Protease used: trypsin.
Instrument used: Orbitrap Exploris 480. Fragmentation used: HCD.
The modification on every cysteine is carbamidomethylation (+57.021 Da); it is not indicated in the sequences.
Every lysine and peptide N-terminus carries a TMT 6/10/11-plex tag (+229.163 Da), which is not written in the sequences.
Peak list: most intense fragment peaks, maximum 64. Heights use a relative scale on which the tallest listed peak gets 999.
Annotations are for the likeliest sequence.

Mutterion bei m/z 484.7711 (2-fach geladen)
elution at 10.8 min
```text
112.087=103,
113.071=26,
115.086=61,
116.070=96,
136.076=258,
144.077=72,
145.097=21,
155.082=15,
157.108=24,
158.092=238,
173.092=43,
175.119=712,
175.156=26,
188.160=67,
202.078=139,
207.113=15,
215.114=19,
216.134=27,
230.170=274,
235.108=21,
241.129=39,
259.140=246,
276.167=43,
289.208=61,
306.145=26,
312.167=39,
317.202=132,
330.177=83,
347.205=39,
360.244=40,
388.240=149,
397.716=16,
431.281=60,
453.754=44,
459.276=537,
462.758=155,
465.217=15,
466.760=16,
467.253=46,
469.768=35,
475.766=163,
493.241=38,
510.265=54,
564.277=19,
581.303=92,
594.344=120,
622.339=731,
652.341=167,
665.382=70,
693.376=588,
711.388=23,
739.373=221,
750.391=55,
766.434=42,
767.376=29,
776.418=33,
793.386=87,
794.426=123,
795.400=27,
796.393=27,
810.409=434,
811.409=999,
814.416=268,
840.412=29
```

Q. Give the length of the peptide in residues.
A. The peptide has 7 residues.

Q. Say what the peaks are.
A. 175.119 y1; 276.167 y2; 347.205 y3; 510.265 y4; 581.303 y5; 652.341 y6; 317.202 b1; 388.240 b2; 459.276 b3; 622.339 b4; 693.376 b5; 794.426 b6; 157.108 y1-H2O; 158.092 y1-NH3; 259.140 y2-NH3; 330.177 y3-NH3; 493.241 y4-NH3; 564.277 y5-NH3; 776.418 b6-H2O; 289.208 a1; 360.244 a2; 431.281 a3; 594.344 a4; 665.382 a5; 766.434 a6; 475.766 precursor-H2O²⁺; 145.097 internal AT-CO; 155.082 internal AT-H2O; 173.092 internal AT; 207.113 internal AY-CO; 235.108 internal AY; 306.145 internal AAY; 112.087 imm(R-NH3); 136.076 imm(Y); 230.170 intact tag

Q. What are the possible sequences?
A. SAAYATR (99%)

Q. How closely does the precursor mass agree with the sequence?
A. The mass error is -1.4 ppm, as the calculated m/z is 484.7718.

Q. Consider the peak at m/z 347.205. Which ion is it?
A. The annotation at m/z 347.205 is y3, which stands for the last 3 residues (ATR), charge 1+.

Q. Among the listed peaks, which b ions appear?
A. b1, b2, b3, b4, b5 and b6.